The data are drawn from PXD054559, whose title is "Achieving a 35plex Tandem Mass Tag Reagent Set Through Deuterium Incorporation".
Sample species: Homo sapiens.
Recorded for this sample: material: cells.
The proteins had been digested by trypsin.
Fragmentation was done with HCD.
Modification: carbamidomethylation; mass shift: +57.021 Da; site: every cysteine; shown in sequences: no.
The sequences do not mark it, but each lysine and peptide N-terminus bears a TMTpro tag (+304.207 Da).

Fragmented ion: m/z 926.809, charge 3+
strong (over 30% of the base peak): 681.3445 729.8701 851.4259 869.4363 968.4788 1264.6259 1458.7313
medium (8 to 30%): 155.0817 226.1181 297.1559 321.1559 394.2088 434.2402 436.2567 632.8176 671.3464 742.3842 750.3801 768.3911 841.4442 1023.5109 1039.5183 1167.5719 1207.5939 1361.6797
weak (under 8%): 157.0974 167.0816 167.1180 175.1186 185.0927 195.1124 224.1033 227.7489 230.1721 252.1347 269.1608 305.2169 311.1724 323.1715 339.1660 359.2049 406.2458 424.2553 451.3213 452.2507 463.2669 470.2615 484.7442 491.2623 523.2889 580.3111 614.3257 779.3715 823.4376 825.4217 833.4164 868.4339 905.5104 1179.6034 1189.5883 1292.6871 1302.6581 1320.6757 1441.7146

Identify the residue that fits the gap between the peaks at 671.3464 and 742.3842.
They sit 71.0378 apart, and that matches alanine (A) (residue mass 71.0371).

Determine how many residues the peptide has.
Residues: 27.

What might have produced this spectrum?
MSGTSTPGPSLPPPGAAPEAGPSAPSR (99%)

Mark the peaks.
1458.73 [y16], 869.44 [b6], 968.48 [y10], 1264.63 [y14], 851.43 [b6-18], 729.87 [y16^2], 1361.68 [y15], 768.39 [b5], 632.82 [y14^2], 841.44 [a6], 155.08 [internal-PG], 297.16 [internal-PGAA], 742.38 [y8], 1207.59 [b10], 1023.51 [b8], 1039.52 [y11], 750.38 [b5-18], 394.21 [internal-PPGAA], 1167.57 [y13], 436.26 [b1], 671.35 [y7], 226.12 [internal-PGA], 195.11 [internal-PP], 491.26 [internal-PPPGAA], 359.20 [y3], 1320.68 [b11], 339.17 [internal-PGPS], 175.12 [y1], 1302.66 [b11-18], 167.12 [internal-PP-28], 580.31 [b3], 167.08 [internal-PS-18], 484.74 [y10^2], 1292.69 [a11], 157.10 [internal-PS-28], 452.25 [internal-PGPSL], 614.33 [y6], 323.17 [internal-PPGA], 1189.59 [b10-18], 523.29 [b2], 1179.60 [a10], 252.13 [internal-PGP], 305.22 [cleaved tag], 185.09 [internal-PS], 1441.71 [y16-17]

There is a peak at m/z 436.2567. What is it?
m/z 436.2567 is due to b1, that is, the first residue (M), charge 1+.

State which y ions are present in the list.
y1, y3, y6, y7, y8, y10, y11, y13, y14, y15 and y16.

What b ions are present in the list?
b1, b2, b3, b5, b6, b8, b10 and b11.

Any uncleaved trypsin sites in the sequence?
It has none.